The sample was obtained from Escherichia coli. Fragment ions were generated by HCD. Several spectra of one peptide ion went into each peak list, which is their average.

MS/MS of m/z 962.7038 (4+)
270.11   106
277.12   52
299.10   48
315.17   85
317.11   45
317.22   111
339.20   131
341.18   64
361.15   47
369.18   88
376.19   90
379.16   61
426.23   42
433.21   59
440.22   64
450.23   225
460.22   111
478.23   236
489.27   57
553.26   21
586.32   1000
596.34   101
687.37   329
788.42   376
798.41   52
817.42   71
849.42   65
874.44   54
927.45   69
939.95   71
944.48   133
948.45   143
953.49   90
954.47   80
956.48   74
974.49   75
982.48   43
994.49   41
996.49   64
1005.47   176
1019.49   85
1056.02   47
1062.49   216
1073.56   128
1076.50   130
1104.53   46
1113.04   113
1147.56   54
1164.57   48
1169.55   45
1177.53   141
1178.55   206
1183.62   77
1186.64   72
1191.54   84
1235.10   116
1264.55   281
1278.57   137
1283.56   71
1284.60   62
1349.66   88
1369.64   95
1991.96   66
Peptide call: TGVGYPQLSAVIEC(cam)ADAAHGLGGM(ox)IVSDGGC(cam)TTPGDVAK - 99%
Modifications: carbamidomethylation on C14, oxidation on M24 and carbamidomethylation on C31; Bond coverage: 16 of 38; From protein: GMP reductase (guaC, P60560); Protein positions: 192-230; Species: Escherichia coli; Order not shown by the fragments: T1-G4, P6-A10, I12-L21, M24-V26, G35-D36, V37-K39
Annotation: y3+ = 317.22; y5+ = 489.27; y6+ = 586.32; y7+ = 687.37; y8+ = 788.42; y9+ = 948.45; y10+ = 1005.47; y11+ = 1062.49; y12+ = 1177.53; y13+ = 1264.55; y35+++ = 1178.55; b4+ = 315.17; b5+ = 478.23; b10+ = 974.49; b11+ = 1073.56; b21++ = 1056.02; b23++ = 1113.04; b5-H2O+ = 460.22; b8-H2O+ = 798.41; b10-H2O+ = 956.48; b23-NH3++ = 1104.53; a5+ = 450.23; int PGD = 270.11; int SDGG = 317.11; int PQL = 339.20; int PGDV = 369.18; int PQLS = 426.23; int PGDVA = 440.22; int PQLSAV = 596.34